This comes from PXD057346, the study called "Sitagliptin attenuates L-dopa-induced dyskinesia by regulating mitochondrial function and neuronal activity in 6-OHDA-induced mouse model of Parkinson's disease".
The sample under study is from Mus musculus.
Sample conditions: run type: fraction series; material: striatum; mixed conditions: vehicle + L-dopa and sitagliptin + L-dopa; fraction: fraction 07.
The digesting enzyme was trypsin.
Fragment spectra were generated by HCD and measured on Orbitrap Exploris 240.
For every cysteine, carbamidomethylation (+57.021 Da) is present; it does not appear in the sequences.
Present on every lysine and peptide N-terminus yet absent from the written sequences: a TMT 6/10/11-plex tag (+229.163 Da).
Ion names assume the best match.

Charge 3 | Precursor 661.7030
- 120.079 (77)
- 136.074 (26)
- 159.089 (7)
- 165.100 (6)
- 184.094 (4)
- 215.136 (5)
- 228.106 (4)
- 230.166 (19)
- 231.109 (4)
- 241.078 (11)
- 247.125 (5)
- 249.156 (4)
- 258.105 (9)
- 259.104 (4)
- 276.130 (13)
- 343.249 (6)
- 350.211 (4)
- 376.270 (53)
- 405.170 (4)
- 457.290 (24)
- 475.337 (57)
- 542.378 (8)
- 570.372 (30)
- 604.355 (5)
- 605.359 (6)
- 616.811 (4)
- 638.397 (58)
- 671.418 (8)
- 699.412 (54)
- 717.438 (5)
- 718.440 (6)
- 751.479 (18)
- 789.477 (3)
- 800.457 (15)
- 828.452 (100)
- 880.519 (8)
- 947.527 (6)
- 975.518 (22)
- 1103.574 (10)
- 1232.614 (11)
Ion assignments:
* 120.079 = F immonium
* 136.074 = Y immonium
* 230.166 = whole tag
* 276.130 = int. FQ
* 343.249 = b1
* 376.270 = y1
* 405.170 = int. EFQ
* 457.290 = b2
* 475.337 = y2
* 542.378 = a3
* 570.372 = b3
* 638.397 = y3
* 671.418 = a4
* 699.412 = b4
* 751.479 = y4
* 800.457 = a5
* 828.452 = b5
* 947.527 = a6
* 975.518 = b6
* 1103.574 = b7
Peptide: LNLEEFQQLYVK isolated at M+1
Conf.: highly likely
Modified residues: only the fixed ones; Formula: C87[13C]8H150N18[15N]2O25; Share of listed intensity explained: 84%